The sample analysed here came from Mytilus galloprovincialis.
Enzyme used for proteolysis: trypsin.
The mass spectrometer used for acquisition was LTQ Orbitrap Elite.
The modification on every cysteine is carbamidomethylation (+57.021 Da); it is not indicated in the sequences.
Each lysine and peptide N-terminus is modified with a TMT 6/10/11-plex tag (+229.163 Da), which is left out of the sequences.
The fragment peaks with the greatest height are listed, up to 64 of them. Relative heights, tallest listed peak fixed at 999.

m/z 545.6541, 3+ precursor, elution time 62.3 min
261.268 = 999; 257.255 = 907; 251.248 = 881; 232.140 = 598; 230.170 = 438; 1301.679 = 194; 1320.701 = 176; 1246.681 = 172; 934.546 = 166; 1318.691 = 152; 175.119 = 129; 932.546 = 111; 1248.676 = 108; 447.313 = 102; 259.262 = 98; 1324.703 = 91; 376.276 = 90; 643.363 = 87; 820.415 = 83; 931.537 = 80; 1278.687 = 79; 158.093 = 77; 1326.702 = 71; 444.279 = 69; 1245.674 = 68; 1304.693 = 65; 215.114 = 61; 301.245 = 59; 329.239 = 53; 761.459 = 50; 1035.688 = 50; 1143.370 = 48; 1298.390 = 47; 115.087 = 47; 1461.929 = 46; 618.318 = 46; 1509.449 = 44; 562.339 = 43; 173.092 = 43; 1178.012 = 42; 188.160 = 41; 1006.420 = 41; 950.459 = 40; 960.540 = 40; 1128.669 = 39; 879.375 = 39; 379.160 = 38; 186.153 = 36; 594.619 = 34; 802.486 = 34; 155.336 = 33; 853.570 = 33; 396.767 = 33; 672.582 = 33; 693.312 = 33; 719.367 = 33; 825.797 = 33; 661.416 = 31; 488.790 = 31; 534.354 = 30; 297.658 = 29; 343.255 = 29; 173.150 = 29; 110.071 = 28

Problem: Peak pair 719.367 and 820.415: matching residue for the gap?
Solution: Here the gap is 101.048, a match for threonine (T) with its residue mass of 101.048.

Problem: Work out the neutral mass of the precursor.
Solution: Using (m/z − 1.00728) × 3, the mass is 1633.940 Da.

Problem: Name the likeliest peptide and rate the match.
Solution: VKETTTLGDGR, very strong, 99%

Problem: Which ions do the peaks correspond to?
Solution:
158.093	y1-NH3+
175.119	y1+
215.114	y2-NH3+
230.170	intact tag
232.140	y2+
301.245	a1+
329.239	b1+
618.318	y6+
719.367	y7+
820.415	y8+

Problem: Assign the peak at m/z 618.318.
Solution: mz=618.318; ion=y6+; description=the last 6 residues (TLGDGR), charge 1+